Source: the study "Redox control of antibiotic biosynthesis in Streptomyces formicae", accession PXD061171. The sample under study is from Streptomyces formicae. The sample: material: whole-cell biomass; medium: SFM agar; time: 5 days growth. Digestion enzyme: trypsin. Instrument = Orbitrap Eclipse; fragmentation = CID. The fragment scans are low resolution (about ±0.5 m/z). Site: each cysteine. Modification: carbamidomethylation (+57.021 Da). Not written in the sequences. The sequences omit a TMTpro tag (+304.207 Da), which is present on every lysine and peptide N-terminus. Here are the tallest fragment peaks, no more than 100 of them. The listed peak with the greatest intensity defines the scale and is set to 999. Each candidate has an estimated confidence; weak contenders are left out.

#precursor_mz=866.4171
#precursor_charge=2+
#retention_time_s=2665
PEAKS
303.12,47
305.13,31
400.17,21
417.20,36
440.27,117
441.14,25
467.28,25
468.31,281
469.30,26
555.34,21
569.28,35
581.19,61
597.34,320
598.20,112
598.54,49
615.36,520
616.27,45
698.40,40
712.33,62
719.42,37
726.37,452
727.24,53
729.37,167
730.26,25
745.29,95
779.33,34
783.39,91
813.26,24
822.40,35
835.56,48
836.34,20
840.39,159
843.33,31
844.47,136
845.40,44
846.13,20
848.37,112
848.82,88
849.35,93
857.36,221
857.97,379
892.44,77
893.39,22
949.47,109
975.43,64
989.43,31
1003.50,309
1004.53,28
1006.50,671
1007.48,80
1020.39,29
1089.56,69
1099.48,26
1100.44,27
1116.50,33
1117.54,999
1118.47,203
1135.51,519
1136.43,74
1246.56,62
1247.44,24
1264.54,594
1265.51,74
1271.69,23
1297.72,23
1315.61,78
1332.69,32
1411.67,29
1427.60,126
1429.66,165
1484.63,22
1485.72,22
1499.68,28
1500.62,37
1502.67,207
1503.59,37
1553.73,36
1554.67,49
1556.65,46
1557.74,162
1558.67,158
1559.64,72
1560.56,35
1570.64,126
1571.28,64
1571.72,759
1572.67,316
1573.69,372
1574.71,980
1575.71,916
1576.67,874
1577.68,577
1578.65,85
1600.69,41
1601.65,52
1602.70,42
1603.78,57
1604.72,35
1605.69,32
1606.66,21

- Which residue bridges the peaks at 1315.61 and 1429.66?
  With a residue mass of 114.04, asparagine (N) matches the gap of 114.05.

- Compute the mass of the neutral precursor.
  1730.820 Da [(m/z − 1.00728) × 2].

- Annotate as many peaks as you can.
  y2 303.12, y3 417.20, y5 615.36, y6 729.37, y7 892.44, y8 949.47, y9 1006.50, y10 1135.51, y11 1264.54, b1 468.31, b2 597.34, b3 726.37, b4 783.39, b5 840.39, b6 1003.50, b7 1117.54, b9 1315.61, b10 1429.66, b11 1557.74, y3-NH3 400.17, y6-NH3 712.33, y9-NH3 989.43, y11-H2O 1246.56, b5-H2O 822.40, b7-H2O 1099.48, b7-NH3 1100.44, b10-H2O 1411.67, a1 440.27, a2 569.28, a3 698.40, a7 1089.56, p-H2O 2+ 857.36, b1 isotope 469.30, b2 isotope 598.20, y5 isotope 616.27, b3 isotope 727.24, y6 isotope 730.26, y7 isotope 893.39, b6 isotope 1004.53, y9 isotope 1007.48, y10 isotope 1136.43, y11-H2O isotope 1247.44, y11 isotope 1265.51, b11 isotope 1558.67

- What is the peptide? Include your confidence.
    YEEGGYNPTNQR 99%

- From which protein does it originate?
  DNA primase (dnaG, A0A291Q7T4), residues 100 to 111.

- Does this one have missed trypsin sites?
  No site was missed.

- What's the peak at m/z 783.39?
  That's b4 at m/z 783.39, in other words the first 4 residues (YEEG), charge 1+.

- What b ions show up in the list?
  b1, b2, b3, b4, b5, b6, b7, b9, b10 and b11.